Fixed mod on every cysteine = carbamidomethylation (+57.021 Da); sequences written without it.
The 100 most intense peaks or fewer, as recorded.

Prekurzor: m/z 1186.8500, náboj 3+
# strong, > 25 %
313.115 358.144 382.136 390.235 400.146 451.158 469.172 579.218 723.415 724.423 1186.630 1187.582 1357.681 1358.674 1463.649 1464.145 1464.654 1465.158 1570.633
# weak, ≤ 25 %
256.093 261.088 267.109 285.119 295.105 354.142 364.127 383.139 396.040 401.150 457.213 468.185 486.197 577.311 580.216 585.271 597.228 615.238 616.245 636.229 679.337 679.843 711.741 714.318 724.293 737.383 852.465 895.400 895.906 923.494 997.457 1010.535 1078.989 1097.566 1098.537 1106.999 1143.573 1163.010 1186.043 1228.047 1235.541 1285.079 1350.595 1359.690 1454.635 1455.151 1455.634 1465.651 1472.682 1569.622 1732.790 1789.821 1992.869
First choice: QGSGSSQPMEVQEGYGFGSGDDPYSSAEPHVSGVK picked at isotope +1 [more likely than not]; QGSGSSQ(deam)PMEVQEGYGFGSGDDPYSSAEPHVSGVK [less likely]
Protein match: Transcription intermediary factor 1-beta (TRIM28, Q13263) | Position in protein: 435-469 | Neutral mass: 3557.528 Da (M+1 peak)
Peaks accounted for, taking the likeliest candidate: b3-NH3 256.093; ME internal 261.088; b4-NH3 313.115; PME internal 358.144; y4 390.235; b5-NH3 400.146; b5-NH3 iso1 401.150; PMEV internal 457.213; b6-H2O 486.197; PHVSGV internal 577.311; PMEVQ internal 585.271; b7-NH3 615.238; b7-NH3 iso1 616.245; y13++ 679.337; y13++ iso1 679.843; PMEVQE internal 714.318; y7 723.415; y7 iso1 724.423; y8 852.465; y9 923.494; y10 1010.535; y11 1097.566; y22++ 1106.999; y23-NH3++ 1163.010; y24++ 1235.541; y25++ 1285.079; y13 1357.681; y13 iso1 1358.674; y28-H2O++ 1454.635; y28++ 1463.649; y28++ iso1 1464.145; y28++ iso2 1464.654; y28++ iso3 1465.158; y14 1472.682; y20 1992.869

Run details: Sample origin: Homo sapiens. Experimental condition: material: erythroid cells differentiated from umbilical cord blood; fraction: SCX fraction 4; method: label-free, Q Exactive. The proteins were cleaved with trypsin. Precursors were fragmented using HCD.